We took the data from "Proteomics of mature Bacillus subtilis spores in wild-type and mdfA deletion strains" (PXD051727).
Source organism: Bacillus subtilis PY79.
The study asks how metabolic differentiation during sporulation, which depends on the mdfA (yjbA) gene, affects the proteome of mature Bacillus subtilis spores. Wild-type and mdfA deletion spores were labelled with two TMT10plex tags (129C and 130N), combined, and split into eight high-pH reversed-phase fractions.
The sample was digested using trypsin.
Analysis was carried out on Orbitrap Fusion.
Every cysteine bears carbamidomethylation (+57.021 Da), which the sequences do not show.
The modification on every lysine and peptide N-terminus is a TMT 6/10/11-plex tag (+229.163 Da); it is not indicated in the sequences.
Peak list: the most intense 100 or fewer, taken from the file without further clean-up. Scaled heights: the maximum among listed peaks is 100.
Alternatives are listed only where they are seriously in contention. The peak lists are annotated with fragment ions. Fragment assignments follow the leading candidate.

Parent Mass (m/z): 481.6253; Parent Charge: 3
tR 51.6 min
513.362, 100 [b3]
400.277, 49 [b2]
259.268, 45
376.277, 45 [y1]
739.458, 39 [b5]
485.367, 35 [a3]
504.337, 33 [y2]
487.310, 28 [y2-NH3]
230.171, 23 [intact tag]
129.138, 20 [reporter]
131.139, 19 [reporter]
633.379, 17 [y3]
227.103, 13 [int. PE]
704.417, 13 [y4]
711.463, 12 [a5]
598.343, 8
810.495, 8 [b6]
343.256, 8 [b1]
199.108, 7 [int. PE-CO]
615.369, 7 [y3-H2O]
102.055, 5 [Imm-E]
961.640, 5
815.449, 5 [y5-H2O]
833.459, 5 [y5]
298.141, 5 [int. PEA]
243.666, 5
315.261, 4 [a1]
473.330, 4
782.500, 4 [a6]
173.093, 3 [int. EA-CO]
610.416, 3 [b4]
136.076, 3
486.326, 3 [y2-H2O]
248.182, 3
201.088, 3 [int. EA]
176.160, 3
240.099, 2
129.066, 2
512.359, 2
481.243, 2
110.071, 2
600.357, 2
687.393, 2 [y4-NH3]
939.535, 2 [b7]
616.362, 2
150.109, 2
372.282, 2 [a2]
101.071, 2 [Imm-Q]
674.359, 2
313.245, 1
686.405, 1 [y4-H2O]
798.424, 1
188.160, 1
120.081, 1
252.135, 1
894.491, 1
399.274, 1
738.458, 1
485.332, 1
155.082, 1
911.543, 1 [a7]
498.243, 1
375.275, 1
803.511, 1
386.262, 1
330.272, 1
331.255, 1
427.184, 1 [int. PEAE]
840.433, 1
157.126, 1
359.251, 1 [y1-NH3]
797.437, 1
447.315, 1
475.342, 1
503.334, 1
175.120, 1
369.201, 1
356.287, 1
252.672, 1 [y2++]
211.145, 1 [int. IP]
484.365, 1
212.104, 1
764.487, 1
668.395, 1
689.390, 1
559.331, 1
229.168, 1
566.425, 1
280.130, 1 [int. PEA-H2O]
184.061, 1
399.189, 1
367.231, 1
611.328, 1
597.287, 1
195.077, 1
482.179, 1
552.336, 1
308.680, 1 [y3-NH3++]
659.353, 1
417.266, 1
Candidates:
  LGIPEAEQK | 99%
PTMs: only the fixed ones
Chemical formula: C59[13C]8H113N13[15N]2O19
Calculated monoisotopic mass: 1441.8546 Da
Mass error: -0.4 ppm
Share of listed intensity explained: 80%
Backbone bonds with an ion: 8 of 8
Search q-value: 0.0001
Order taken from the database: none
Likely co-fragmented peptide: AAIDYAIEHGR, charge 3, m/z 482.26; its peaks: y1 175.120, y3 369.201, b3 485.332, y4 498.243, b4 600.357, y5 611.328